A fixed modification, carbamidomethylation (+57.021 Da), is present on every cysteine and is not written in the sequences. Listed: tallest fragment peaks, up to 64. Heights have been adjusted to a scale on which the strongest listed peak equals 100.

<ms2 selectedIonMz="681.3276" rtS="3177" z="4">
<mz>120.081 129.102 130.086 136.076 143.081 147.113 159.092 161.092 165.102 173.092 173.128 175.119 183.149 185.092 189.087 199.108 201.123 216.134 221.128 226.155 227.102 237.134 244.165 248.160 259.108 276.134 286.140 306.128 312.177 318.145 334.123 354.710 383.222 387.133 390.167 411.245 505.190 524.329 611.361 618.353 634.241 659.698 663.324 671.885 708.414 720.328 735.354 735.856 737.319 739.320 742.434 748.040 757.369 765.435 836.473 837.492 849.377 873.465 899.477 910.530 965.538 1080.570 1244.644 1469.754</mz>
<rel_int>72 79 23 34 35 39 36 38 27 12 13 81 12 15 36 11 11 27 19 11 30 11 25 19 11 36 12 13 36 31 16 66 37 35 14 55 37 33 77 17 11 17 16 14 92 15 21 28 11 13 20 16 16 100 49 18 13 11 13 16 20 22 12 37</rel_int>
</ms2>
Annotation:
y1	175.119
y2	312.177
y3	411.245
y4	524.329
y5	611.361
y6	708.414
y6++	354.710
y7	765.435
y7++	383.222
y8	836.473
y13++	735.354
b2	189.087
b3-H2O	318.145
a2	161.092
internal IS-CO	173.128
internal PS	185.092
internal PE-CO	199.108
internal IS	201.123
internal SK	216.134
internal KP	226.155
internal PE	227.102
internal VH	237.134
internal FQ	276.134
internal M(+15.99)W-CO	306.128
internal M(+15.99)W	334.123
internal PEY	390.167
internal PEYD	505.190
Imm-F	120.081
Imm-Y	136.076
Imm-W	159.092
y13++ M+1	735.856
Proposed sequence: STFQQM(+15.99)WISKPEYDEAGPSIVHR
P(correct): 99%
Runners-up: nothing close
Modifications: oxidation on M6; Elemental formula: C121H180N32O38S; Calculated monoisotopic mass: 2721.2857 Da; Precursor mass error: -1.6 ppm; Matched intensity: 63%; Bond coverage: 10 of 22; Protein: Actin, gamma-enteric smooth muscle (ACTG2, P63267)

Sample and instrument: Species sampled: Homo sapiens. Experimental condition: clinical group: histologically normal; time: fetal; material: gut; extract: basic reversed-phase peptide fractionation; method: basic reversed-phase fractionation, LTQ Orbitrap Elite; fraction: 17. The experiment used HCD for fragmentation.